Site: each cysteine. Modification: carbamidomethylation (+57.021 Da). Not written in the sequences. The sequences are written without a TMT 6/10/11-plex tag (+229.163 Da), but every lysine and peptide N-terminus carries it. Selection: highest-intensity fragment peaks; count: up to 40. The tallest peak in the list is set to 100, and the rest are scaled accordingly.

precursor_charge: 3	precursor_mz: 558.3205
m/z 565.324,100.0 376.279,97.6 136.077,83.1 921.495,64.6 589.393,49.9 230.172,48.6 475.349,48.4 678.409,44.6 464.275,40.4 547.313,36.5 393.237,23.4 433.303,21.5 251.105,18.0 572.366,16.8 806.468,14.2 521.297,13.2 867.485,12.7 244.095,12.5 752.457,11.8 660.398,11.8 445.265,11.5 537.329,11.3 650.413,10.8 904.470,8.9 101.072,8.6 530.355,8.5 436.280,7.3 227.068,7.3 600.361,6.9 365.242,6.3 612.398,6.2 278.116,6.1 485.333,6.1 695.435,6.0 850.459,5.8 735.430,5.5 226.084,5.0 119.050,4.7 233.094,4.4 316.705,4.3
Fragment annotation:
* 376.279 = y1+
* 475.349 = y2+
* 589.393 = y3+
* 752.457 = y4+
* 867.485 = y5+
* 393.237 = b1+
* 464.275 = b2+
* 565.324 = b3+
* 678.409 = b4+
* 806.468 = b5+
* 921.495 = b6+
* 572.366 = y3-NH3+
* 735.430 = y4-NH3+
* 850.459 = y5-NH3+
* 547.313 = b3-H2O+
* 660.398 = b4-H2O+
* 904.470 = b6-NH3+
* 365.242 = a1+
* 436.280 = a2+
* 537.329 = a3+
* 650.413 = a4+
* 244.095 = internal QD
* 278.116 = internal YN
* 101.072 = imm. Q
* 136.077 = imm. Y
* 230.172 = whole tag
Sequence: YATLQDYNVK
Probability: 99%
PTMs: only the fixed ones | Chemical formula: C71[13C]8H123N15[15N]2O22 | Theoretical neutral mass: 1671.9238 Da | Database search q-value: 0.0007 | Source protein: Outer membrane efflux protein (Dhaf_4480, B8FWI3) | Protein positions: 202-211 | Measured neutral mass: 1671.940 Da | Residues whose order the peaks leave open: none

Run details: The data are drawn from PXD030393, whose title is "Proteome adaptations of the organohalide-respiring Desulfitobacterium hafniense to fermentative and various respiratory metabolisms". Organism: Desulfitobacterium hafniense DCB-2. Recorded for this sample: strain: DCB-2; material: cells; extract: OFF-Gel peptide fraction; fraction: 06. Proteins were subjected to digestion with trypsin. Mass spectrometer Orbitrap Fusion Lumos, fragmentation HCD.